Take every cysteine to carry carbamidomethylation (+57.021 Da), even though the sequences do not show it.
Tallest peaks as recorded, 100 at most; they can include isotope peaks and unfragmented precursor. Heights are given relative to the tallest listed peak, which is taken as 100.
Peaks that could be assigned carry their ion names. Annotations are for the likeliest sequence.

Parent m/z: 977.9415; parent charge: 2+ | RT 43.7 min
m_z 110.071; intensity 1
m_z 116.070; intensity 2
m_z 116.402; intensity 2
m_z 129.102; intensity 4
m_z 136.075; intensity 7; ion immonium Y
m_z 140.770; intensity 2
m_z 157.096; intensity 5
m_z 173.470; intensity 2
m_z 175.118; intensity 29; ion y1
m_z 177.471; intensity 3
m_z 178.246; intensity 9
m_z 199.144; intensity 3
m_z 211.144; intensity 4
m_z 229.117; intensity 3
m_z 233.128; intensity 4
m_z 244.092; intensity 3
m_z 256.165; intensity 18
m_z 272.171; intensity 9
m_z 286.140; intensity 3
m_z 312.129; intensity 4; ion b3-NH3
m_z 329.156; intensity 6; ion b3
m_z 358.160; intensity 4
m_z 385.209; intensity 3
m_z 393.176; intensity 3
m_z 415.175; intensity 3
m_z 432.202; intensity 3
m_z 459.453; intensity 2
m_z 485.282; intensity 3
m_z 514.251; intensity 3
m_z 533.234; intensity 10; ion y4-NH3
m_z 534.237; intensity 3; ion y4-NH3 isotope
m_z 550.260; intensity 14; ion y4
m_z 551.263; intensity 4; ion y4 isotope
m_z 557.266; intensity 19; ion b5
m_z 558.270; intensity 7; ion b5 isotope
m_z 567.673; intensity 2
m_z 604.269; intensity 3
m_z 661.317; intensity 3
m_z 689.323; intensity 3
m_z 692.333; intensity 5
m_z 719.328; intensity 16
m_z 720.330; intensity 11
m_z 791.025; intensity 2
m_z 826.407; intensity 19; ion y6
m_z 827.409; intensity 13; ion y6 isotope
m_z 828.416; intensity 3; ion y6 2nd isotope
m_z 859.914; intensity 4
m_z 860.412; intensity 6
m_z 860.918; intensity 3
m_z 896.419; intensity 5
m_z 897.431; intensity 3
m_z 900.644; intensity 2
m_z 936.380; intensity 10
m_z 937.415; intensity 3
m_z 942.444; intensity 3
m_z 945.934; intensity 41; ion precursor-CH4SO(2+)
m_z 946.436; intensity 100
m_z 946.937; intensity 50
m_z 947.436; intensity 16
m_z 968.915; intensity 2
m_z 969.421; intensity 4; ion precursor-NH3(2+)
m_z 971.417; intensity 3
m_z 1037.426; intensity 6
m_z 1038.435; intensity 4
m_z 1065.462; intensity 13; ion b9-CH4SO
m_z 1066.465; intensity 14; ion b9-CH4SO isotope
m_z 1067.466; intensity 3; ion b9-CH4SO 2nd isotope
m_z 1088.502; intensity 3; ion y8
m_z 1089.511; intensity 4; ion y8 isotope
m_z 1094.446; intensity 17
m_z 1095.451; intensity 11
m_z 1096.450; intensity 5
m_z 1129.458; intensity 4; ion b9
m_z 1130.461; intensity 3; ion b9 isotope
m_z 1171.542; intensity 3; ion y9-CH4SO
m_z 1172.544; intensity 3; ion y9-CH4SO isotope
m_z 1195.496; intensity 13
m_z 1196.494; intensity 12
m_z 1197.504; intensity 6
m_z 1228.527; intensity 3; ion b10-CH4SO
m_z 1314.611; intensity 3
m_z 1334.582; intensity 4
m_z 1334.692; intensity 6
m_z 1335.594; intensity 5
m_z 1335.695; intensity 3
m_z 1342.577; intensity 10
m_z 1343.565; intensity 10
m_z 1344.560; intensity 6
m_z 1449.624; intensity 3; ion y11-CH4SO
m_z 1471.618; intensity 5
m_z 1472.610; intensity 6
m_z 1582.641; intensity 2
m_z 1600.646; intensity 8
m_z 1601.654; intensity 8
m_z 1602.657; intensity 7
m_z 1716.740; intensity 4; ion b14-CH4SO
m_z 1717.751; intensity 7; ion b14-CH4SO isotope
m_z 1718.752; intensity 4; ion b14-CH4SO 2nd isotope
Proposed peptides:
1) GDRLDYM[+15.9949]FDYLPYDR (highly likely, 90%)
Modified residues: oxidation on M7; Mass error: +6.0 ppm; Explained intensity: 33%; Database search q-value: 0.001; Residues the ladder does not order: G1-R3, L4-D5, Y6-M7, F8-D9, Y10-L11, P12-D14

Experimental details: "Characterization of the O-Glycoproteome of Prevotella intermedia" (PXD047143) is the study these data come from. The sample was sourced from Prevotella intermedia ATCC 25611 = DSM 20706. Sample conditions: strain: ATCC 25611. The enzyme used for digestion was trypsin. Measured on Orbitrap Fusion Lumos.